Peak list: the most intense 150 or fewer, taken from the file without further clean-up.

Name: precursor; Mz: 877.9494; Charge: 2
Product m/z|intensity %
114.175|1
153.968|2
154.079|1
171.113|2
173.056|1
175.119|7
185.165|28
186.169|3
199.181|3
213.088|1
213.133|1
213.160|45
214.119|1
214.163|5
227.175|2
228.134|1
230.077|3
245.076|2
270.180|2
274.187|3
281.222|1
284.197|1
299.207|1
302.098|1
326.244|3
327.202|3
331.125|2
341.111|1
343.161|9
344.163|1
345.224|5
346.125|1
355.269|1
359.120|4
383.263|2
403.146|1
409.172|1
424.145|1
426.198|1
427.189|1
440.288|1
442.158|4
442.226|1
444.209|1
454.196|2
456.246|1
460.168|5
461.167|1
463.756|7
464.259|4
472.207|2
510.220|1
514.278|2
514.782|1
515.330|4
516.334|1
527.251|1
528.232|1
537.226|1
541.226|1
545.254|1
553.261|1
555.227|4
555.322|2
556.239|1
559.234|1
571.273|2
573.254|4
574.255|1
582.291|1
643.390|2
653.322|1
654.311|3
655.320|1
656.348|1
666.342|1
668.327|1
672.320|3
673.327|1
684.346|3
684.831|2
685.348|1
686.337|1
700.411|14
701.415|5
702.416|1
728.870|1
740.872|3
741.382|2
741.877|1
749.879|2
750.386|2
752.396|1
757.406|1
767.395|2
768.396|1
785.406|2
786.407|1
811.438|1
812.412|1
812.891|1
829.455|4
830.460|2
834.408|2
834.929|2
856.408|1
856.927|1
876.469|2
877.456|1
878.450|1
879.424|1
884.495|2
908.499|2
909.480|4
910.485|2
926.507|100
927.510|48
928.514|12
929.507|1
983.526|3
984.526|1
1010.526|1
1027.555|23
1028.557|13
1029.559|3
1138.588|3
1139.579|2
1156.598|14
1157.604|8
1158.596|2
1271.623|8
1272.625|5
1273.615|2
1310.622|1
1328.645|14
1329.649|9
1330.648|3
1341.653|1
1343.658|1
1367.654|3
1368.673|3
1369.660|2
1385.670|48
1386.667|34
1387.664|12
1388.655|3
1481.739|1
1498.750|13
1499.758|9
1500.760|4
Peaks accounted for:
b2 213.160
a2 185.165
internal IGGD 343.161
y1 175.119
y3 345.224
b2 isotope 214.163
internal GGDE 359.120
internal GGD 230.077
y2 274.187
b3 326.244
a2 isotope 186.169
b8 785.406
b8-H2O 767.395
b4 383.263
internal GDET 403.146
internal IGG 228.134
b8 isotope 786.407
internal IGGD isotope 344.163
internal GDE 302.098
internal DET 346.125
a4 355.269
a8 757.406
internal LIG 284.197
b8-H2O isotope 768.396
y7-NH3 856.408
b5 440.288
b7-H2O 666.342
First choice: VLIGGDETPEGQK(+86.00)AVR (confidence 0.99)
Modified residues: malonylation on K13; Elemental formula: C74H123N21O28; Theoretical neutral mass: 1753.8846 Da; Precursor error: -0.2 ppm; Bonds covered: 8 of 15; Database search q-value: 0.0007; Species: Mus musculus; Residues the ladder does not order: V1-L2, D6-T8, P9-K13

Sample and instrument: Sample source (organism): Mus musculus. Sample details: material: liver; genotype: Acsf3 knockdown (sh-Acsf3); time: 21 hour; extract: anti-malonyl-lysine antibody enrichment; spike-in: heavy SILAC liver reference mix. Cleaved with trypsin. Acquisition details: instrument Orbitrap Exploris 480, fragmentation HCD.